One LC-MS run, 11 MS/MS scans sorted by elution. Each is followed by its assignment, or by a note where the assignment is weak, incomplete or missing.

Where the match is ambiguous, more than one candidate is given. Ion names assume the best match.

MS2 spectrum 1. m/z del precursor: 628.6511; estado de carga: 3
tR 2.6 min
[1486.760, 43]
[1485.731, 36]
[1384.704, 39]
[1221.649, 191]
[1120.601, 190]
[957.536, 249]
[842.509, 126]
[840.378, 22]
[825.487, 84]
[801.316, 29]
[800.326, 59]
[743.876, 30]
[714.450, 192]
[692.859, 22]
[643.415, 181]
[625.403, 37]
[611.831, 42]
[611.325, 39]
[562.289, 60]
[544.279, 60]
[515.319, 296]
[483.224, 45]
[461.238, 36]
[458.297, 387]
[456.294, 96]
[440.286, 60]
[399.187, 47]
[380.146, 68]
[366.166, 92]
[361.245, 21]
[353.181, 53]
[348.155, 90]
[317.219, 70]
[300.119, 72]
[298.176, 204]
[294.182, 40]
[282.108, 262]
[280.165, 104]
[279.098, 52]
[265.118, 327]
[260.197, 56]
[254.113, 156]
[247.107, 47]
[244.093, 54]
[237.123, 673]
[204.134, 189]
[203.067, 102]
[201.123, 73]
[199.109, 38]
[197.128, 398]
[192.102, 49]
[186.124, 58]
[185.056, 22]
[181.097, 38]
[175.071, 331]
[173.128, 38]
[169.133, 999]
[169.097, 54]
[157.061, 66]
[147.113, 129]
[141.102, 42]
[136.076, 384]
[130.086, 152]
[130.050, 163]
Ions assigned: 147.113 = y1 +K, 260.197 = y2 +I, 361.245 = y3 +T, 458.297 = y4 +P, 643.415 = y5 +K[Carbamidomethyl], 714.450 = y6 +A, 842.509 = y7 +Q, 957.536 = y8 +D, 1120.601 = y9 +Y, 1221.649 = y10 +T, 611.325 = y10^2, 1384.704 = y11 +Y, 692.859 = y11^2, 203.067 = b2 +DS, 300.119 = b3 +P, 399.187 = b4 +V, 130.086 = y1-NH3, 440.286 = y4-H2O, 625.403 = y5-H2O, 825.487 = y7-NH3, 185.056 = b2-H2O, 282.108 = b3-H2O, 175.071 = a2, 169.133 = PV-CO internal, 173.128 = VT-CO internal, 181.097 = PT-H2O internal, 197.128 = PV internal, 199.109 = PT internal, 201.123 = VT internal, 237.123 = TY-CO internal, 244.093 = DQ internal, 247.107 = TY-H2O internal, 265.118 = TY internal, 279.098 = YD internal, 280.165 = PVT-H2O internal, 298.176 = PVT internal, 348.155 = TYT-H2O internal, 366.166 = TYT internal, 380.146 = TYD internal, 461.238 = PVTY internal, 562.289 = PVTYT internal, 136.076 = imm(Y), 611.831 = y10^2 13C
Call: DSPVTYTYDQAK[Carbamidomethyl]PTIK (prob. 0.75)

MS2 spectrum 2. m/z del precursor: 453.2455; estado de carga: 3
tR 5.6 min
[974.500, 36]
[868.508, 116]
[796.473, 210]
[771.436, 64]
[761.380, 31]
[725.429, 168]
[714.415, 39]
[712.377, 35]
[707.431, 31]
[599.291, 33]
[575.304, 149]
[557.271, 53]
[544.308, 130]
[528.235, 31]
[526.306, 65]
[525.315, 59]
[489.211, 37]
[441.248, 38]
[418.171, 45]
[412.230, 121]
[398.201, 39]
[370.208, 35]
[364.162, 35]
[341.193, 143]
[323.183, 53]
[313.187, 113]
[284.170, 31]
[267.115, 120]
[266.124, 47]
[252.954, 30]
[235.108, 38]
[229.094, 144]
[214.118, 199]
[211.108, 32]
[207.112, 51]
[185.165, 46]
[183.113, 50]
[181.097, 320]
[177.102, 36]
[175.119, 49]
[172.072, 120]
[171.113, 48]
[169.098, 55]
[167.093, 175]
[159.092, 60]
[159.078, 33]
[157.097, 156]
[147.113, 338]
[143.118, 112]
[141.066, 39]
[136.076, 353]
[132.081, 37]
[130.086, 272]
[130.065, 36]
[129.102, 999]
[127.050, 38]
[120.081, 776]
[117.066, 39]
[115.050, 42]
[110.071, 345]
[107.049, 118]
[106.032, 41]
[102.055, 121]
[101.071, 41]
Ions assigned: 147.113 = y1 +K, 341.193 = y2 +H[Carbamidomethyl], 412.230 = y3 +A, 525.315 = y4 +L, 725.429 = y6 +SL, 796.473 = y7 +A, 157.097 = b2 +VG, 214.118 = b3 +G, 130.086 = y1-NH3, 323.183 = y2-H2O, 129.102 = a2, 115.050 = GG internal, 141.066 = AS-H2O internal, 159.078 = AS internal, 172.072 = GN internal, 207.112 = YA-CO internal, 229.094 = GGN internal, 235.108 = YA internal, 266.124 = AH[Carbamidomethyl] internal, 110.071 = imm(H), 136.076 = imm(Y)
Call: VGGNYAASLLAH[Carbamidomethyl]K (prob. 0.75)

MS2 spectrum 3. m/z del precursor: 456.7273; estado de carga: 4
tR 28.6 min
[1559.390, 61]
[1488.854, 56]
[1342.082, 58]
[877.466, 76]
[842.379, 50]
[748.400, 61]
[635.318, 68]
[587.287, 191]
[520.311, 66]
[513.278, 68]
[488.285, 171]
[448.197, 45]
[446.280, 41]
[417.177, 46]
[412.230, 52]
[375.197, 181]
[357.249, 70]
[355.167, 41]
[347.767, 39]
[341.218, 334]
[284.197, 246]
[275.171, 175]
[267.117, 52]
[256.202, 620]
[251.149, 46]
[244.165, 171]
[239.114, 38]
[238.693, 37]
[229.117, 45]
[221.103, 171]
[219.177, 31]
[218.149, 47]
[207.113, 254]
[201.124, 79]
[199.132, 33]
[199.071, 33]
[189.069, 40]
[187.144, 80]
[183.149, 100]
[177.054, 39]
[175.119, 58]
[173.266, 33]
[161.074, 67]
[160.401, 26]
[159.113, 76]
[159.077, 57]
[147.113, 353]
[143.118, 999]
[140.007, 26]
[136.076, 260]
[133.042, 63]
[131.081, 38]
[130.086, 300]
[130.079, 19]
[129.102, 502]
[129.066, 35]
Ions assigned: 147.113 = y1 +K, 218.149 = y2 +A, 275.171 = y3 +G, 412.230 = y4 +H, 513.278 = y5 +T, 877.466 = y9, 284.197 = b2 +[Carbamidomethyl]-IL, 341.218 = b3 +G, 587.287 = b5 +MD, 129.102 = y1-H2O, 130.086 = y1-NH3, 201.124 = y2-NH3, 143.118 = a1, 256.202 = a2, 129.066 = GA internal, 161.074 = GM-CO internal, 189.069 = GM internal, 221.103 = TH-H2O internal, 229.117 = DL internal, 239.114 = TH internal, 251.149 = HL internal, 417.177 = LGMD internal, 133.042 = imm(C(cam))
Call: [Carbamidomethyl]-ILGMDLSC[Carbamidomethyl]GGHLTHGAK (prob. 0.75)

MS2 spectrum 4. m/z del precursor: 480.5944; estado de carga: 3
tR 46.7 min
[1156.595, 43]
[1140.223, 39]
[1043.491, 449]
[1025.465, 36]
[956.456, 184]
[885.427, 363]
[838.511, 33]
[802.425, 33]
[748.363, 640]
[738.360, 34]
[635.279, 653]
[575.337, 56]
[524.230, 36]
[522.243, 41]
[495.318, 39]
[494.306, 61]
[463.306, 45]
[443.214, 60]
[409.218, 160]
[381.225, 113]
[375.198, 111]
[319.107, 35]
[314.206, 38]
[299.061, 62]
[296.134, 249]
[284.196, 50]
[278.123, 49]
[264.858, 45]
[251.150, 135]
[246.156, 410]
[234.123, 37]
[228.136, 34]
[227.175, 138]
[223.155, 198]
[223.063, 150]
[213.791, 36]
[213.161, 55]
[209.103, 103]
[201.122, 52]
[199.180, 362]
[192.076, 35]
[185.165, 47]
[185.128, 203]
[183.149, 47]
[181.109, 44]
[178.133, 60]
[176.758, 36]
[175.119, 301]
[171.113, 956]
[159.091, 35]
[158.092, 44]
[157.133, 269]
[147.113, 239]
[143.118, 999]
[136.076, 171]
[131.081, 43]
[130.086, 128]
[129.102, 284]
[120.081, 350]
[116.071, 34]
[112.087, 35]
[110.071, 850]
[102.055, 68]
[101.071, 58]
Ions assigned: 175.119 = y1 +R, 246.156 = y2 +A, 375.198 = y3 +E, 635.279 = y5 +ME, 748.363 = y6 +I, 885.427 = y7 +H, 443.214 = y7^2, 956.456 = y8 +A, 1043.491 = y9 +S, 522.243 = y9^2, 171.113 = b2 +VA, 284.196 = b3 +L, 158.092 = y1-NH3, 143.118 = a2, 157.133 = AL-CO internal, 181.109 = AH-CO internal, 185.128 = AL internal, 199.180 = LI-CO internal, 201.122 = IS internal, 209.103 = AH internal, 223.155 = HI-CO internal, 227.175 = LI internal, 251.150 = HI internal, 278.123 = SAH-H2O internal, 296.134 = SAH internal, 314.206 = LIS internal, 409.218 = ISAH internal, 102.055 = imm(E), 110.071 = imm(H), 112.087 = imm(R-NH3)
Call: VALISAHIMEEAR (prob. 0.99)

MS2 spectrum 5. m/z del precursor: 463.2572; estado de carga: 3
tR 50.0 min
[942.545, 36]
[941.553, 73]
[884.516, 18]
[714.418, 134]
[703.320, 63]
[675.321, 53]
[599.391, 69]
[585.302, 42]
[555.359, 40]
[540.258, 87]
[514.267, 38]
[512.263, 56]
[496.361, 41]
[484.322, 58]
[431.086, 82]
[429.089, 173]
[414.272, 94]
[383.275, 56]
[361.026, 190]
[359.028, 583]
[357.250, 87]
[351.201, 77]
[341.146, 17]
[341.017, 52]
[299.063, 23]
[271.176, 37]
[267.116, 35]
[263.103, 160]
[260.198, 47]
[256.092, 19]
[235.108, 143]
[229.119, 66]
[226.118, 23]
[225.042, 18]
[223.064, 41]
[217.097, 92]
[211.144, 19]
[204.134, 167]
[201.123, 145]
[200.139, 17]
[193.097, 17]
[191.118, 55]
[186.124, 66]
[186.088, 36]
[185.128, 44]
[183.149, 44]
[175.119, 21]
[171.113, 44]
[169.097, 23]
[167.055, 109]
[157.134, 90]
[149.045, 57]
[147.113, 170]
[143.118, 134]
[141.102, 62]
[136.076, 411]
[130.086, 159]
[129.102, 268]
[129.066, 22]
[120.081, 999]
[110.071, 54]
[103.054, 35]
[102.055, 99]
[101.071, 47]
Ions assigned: 147.113 = y1 +K, 260.198 = y2 +I, 357.250 = y3 +P, 599.391 = y5 +GK[Carbamidomethyl], 714.418 = y6 +D, 884.516 = y8 +GL, 941.553 = y9 +G, 263.103 = b2 +FD, 129.102 = y1-H2O, 130.086 = y1-NH3, 235.108 = a2, 186.088 = AGG internal, 120.081 = imm(F)
Call: FDLAGGLDGK[Carbamidomethyl]PIK (prob. 0.70)

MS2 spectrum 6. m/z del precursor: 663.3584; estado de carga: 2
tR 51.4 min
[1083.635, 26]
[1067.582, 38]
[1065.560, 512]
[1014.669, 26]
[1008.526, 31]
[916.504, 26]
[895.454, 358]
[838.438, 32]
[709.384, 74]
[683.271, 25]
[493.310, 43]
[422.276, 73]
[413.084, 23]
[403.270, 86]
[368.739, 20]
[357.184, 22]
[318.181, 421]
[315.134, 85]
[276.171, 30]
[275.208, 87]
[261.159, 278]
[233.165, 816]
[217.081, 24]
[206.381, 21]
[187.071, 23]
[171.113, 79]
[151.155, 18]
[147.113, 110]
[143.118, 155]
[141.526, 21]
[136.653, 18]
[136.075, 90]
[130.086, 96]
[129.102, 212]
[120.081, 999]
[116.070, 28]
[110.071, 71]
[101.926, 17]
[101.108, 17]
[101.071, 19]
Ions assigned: 147.113 = y1 +K, 275.208 = y2 +K, 422.276 = y3 +F, 493.310 = y4 +A, 709.384 = y6 +SE, 838.438 = y7 +E, 895.454 = y8 +G, 1008.526 = y9 +L, 1065.560 = y10 +G, 261.159 = b2 +FL, 318.181 = b3 +G, 129.102 = y1-H2O, 130.086 = y1-NH3, 233.165 = a2, 143.118 = LG-CO internal, 171.113 = LG internal, 187.071 = GE internal, 217.081 = ES internal, 276.171 = FK internal, 101.108 = imm(K), 120.081 = imm(F)
Call: FLGLGESEAFKK (prob. 0.99)

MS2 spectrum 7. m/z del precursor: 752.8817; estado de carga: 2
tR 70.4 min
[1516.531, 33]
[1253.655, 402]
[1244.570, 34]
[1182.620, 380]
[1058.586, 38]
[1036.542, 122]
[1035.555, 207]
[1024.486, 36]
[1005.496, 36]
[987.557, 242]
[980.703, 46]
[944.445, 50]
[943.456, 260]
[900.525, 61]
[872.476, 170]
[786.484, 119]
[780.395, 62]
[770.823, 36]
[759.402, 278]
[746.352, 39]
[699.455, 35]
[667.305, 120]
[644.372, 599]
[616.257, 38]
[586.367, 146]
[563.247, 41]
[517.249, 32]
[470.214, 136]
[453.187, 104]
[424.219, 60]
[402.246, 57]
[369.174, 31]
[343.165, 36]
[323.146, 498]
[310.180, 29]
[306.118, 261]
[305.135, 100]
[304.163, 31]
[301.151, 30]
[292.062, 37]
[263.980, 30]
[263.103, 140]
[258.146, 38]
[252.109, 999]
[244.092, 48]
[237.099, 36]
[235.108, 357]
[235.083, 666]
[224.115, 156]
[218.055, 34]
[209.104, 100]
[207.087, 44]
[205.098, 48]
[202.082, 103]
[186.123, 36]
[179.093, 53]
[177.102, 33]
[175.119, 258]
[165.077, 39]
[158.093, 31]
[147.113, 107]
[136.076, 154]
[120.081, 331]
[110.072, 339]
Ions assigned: 175.119 = y1 +R, 304.163 = y2 +E, 644.372 = y5 +NLI, 759.402 = y6 +N[Deamidated], 872.476 = y7 +L, 1035.555 = y8 +Y, 1182.620 = y9 +F, 1253.655 = y10 +A, 252.109 = b2 +NH, 323.146 = b3 +A, 470.214 = b4 +F, 746.352 = b6 +YL, 158.093 = y1-NH3, 235.083 = b2-NH3, 305.135 = b3-H2O, 306.118 = b3-NH3, 453.187 = b4-NH3, 616.257 = b5-NH3, 224.115 = a2, 209.104 = HA internal, 110.072 = imm(H), 120.081 = imm(F), 136.076 = imm(Y)
Call: NHAFYLN[Deamidated]NLIER (prob. 0.98)

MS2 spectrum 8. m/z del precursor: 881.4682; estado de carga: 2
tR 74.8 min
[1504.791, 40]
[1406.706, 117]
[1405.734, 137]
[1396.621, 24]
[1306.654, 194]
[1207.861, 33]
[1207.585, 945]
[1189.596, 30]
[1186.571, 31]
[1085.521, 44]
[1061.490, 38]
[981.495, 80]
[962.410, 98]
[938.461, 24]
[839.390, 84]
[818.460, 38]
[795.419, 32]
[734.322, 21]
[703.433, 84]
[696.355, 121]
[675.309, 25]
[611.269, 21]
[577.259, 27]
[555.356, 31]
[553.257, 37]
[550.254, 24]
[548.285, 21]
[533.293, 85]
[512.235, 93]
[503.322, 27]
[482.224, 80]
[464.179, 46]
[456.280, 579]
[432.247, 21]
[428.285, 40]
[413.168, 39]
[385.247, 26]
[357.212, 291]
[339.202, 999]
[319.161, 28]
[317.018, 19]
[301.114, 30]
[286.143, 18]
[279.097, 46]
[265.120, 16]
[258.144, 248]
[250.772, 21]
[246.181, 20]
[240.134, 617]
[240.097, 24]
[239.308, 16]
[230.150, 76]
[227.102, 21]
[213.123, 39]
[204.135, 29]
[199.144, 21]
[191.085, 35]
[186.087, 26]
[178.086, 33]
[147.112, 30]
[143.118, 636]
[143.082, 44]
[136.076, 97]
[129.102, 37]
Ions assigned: 147.112 = y1 +K, 246.181 = y2 +V, 432.247 = y4 +GE, 533.293 = y5 +T, 696.355 = y6 +Y, 795.419 = y7 +V, 981.495 = y9 +GE, 1207.585 = y11 +PE, 1306.654 = y12 +V, 1405.734 = y13 +V, 1504.791 = y14 +V, 258.144 = b2 +[Carbamidomethyl]-IS, 357.212 = b3 +V, 456.280 = b4 +V, 555.356 = b5 +V, 129.102 = y1-H2O, 1189.596 = y11-H2O, 240.134 = b2-H2O, 339.202 = b3-H2O, 143.118 = a1, 230.150 = a2, 428.285 = a4, 199.144 = VV internal, 227.102 = PE internal, 265.120 = YT internal, 385.247 = SVVV internal, 413.168 = PEGE internal, 512.235 = PEGEV internal, 136.076 = imm(Y)
Call: [Carbamidomethyl]-ISVVVPEGEVYTGEVK (prob. 0.70)

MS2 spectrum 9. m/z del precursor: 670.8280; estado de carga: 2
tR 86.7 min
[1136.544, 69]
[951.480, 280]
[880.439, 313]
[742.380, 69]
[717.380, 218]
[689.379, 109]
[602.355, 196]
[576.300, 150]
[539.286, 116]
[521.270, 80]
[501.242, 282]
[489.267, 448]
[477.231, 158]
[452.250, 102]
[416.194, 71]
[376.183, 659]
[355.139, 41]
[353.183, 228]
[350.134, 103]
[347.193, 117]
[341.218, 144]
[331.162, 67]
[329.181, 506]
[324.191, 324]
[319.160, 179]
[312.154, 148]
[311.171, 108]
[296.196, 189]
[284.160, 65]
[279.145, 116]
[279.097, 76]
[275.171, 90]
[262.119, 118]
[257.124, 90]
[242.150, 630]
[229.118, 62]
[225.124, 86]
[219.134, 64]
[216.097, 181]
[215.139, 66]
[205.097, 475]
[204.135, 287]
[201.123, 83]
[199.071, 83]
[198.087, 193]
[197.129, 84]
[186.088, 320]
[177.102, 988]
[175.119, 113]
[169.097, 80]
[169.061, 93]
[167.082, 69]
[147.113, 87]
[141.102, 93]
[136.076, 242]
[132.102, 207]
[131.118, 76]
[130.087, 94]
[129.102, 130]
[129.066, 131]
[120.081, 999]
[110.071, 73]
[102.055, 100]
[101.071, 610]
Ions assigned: 147.113 = y1 +K, 319.160 = y2 +D[Carbamidomethyl], 376.183 = y3 +G, 489.267 = y4 +L, 602.355 = y5 +I, 717.380 = y6 +D, 880.439 = y7 +Y, 951.480 = y8 +A, 205.097 = b2 +GF, 262.119 = b3 +G, 129.102 = y1-H2O, 130.087 = y1-NH3, 177.102 = a2, 186.088 = GQ internal, 201.123 = DI-CO internal, 229.118 = DI internal, 257.124 = GQA internal, 279.097 = YD internal, 350.134 = AYD internal, 101.071 = imm(Q), 120.081 = imm(F), 136.076 = imm(Y)
Call: GFGQAYDILGD[Carbamidomethyl]K (prob. 0.75)

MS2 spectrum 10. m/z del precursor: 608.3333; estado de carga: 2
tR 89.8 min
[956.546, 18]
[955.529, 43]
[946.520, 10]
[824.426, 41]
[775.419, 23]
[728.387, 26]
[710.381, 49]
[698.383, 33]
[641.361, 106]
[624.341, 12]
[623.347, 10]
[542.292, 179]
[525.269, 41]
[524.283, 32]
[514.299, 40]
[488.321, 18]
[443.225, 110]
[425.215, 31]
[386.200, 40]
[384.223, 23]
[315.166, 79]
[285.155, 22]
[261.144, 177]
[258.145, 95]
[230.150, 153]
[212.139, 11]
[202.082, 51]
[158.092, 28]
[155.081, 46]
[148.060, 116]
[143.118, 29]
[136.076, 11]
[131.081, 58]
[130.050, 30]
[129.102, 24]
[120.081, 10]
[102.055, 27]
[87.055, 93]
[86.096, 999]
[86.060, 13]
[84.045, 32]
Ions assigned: 148.060 = y1 +E, 261.144 = y2 +I, 258.145 = b2 +[Carbamidomethyl]-TV, 315.166 = b3 +G, 386.200 = b4 +A, 443.225 = b5 +G, 542.292 = b6 +V, 641.361 = b7 +V, 728.387 = b8 +S, 130.050 = y1-H2O, 425.215 = b5-H2O, 524.283 = b6-H2O, 623.347 = b7-H2O, 710.381 = b8-H2O, 824.426 = b9-H2O, 131.081 = a1, 230.150 = a2, 514.299 = a6, 202.082 = SN internal, 285.155 = VGAG internal, 84.045 = imm(E-H2O), 86.096 = imm(L/I), 87.055 = imm(N), 102.055 = imm(E)
Call: [Carbamidomethyl]-TVGAGVVSNIIE (prob. 0.50)

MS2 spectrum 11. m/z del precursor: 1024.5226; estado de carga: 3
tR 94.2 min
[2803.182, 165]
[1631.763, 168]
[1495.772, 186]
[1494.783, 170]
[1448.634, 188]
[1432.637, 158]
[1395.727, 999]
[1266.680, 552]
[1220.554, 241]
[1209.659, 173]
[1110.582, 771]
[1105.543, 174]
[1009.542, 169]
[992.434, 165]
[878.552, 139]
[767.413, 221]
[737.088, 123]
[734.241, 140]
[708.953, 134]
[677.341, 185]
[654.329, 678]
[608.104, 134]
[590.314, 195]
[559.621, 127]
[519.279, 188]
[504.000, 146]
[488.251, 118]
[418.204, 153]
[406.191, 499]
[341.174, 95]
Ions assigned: 418.204 = y3 +NER, 654.329 = y5 +HV, 767.413 = y6 +L, 1009.542 = y8 +EI, 1110.582 = y9 +T, 1209.659 = y10 +V, 1266.680 = y11 +G, 1395.727 = y12 +E, 1494.783 = y13 +V, 992.434 = b8, 1105.543 = b9 +L, 1220.554 = b10 +D, 1448.634 = b12 +NN
Call: TRNYAQEELDNNKVEGVTEILHVNER at M+1 (prob. 0.90)

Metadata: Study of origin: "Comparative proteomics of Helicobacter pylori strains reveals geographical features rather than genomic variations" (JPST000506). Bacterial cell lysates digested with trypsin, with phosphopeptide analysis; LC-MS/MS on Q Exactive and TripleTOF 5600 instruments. Sample conditions: organism: Helicobacter pylori. Protein cleavage by trypsin.